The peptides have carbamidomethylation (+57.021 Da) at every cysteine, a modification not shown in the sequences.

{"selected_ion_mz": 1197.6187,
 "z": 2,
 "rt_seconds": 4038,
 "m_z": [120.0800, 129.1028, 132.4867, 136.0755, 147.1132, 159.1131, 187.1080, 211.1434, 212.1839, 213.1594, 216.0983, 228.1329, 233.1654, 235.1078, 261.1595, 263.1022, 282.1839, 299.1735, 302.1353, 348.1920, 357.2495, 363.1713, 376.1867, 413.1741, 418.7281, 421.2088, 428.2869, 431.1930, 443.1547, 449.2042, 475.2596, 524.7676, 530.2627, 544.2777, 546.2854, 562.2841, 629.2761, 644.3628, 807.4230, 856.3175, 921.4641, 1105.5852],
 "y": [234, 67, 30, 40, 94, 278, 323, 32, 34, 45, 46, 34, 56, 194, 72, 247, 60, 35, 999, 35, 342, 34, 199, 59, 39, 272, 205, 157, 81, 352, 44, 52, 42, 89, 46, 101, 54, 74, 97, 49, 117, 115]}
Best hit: SVDFIVANTDVQALNYSEAPLK
Certainty: 0.99
Modified residues: none; Theoretical neutral mass: 2393.2115 Da; Error: +4.8 ppm; Explained intensity: 89%; Cleavages seen: 11 of 21; Protein match: Cell division protein FtsZ (ftsZ, A0A0B7GQU0); Position in protein: 42-63
Peak annotations:
mz,ion
147.1132,y_1+
357.2495,y_3+
428.2869,y_4+
644.3628,y_6+
807.4230,y_7+
921.4641,y_8+
1105.5852,y_10+
187.1080,b_2+
302.1353,b_3+
449.2042,b_4+
562.2841,b_5+
129.1028,y_1-H2O+
431.1930,b_4-H2O+
544.2777,b_5-H2O+
159.1131,a_2+
421.2088,a_4+
211.1434,internal-PL
213.1594,internal-IV
216.0983,internal-NT
228.1329,internal-VQ
233.1654,internal-FI-CO
235.1078,internal-DF-CO
261.1595,internal-FI
263.1022,internal-DF
282.1839,internal-APL
299.1735,internal-VQA
376.1867,internal-DFI
120.0800,immonium F
136.0755,immonium Y

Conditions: Recorded for this sample: material: cell pellet. The protease here was trypsin. Recorded on Q Exactive.